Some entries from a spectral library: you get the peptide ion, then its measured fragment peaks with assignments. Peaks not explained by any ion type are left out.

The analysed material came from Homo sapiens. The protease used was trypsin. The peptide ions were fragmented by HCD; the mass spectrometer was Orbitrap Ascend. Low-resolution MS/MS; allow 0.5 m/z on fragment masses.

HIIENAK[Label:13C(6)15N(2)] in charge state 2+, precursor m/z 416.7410
[155.01, 410] "y1"
[223.14, 1000] "a2"
[226.14, 149] "y2"
[251.16, 418] "b2"
[346.11, 201] "b3-H2O"
[364.27, 483] "b3"
[407.87, 366] "precursor-H2O++"
[469.16, 265] "y4"
[493.21, 222] "b4"
[582.34, 695] "y5"
[607.29, 226] "b5"
[695.40, 386] "y6"
Probability: 98%

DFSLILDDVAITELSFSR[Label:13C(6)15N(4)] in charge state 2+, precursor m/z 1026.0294
[185.11, 234] "y1"
[235.11, 233] "a2"
[332.09, 452] "b3-H2O"
[350.04, 242] "b3"
[419.16, 163] "y3"
[445.23, 406] "b4-H2O"
[463.19, 140] "b4"
[506.28, 172] "y4"
[558.36, 171] "b5-H2O"
[576.28, 146] "b5"
[619.35, 200] "y5"
[748.44, 150] "y6"
[849.45, 246] "y7"
[962.55, 341] "y8"
[1033.54, 398] "y9"
[1132.62, 242] "y10"
[1247.69, 316] "y11"
[1362.63, 490] "y12"
[1475.78, 1000] "y13"
[1588.88, 271] "y14"
Probability: 99%

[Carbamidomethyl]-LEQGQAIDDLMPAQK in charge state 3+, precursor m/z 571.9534
[143.09, 442] "a1"
[147.09, 160] "y1"
[258.16, 131] "y2-NH3"
[272.12, 162] "a2"
[300.07, 124] "b2"
[428.16, 294] "b3"
[443.26, 1000] "y4"
[444.31, 148] "y4 M+1"
[574.34, 436] "y5"
[613.38, 273] "b5"
[684.33, 487] "b6"
[687.37, 178] "y6"
[772.05, 750] "y14++"
[797.49, 145] "b7"
[802.54, 259] "y7"
[917.53, 470] "y8"
Probability: 85%